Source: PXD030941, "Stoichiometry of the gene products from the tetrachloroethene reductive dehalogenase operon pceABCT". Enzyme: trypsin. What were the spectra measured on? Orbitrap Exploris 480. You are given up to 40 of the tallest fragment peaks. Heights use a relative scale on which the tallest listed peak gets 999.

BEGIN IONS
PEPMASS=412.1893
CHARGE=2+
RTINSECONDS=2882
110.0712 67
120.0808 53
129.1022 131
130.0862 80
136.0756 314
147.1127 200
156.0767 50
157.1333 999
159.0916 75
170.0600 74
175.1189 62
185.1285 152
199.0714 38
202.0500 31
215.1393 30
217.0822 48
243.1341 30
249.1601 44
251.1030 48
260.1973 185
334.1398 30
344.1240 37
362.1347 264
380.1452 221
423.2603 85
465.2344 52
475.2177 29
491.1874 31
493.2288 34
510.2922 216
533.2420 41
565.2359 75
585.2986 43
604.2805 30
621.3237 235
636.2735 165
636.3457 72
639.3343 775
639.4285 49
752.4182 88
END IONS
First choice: MELDMGK (0.30)
Explained peaks:
129.1022,y1-H2O
130.0862,y1-NH3
147.1127,y1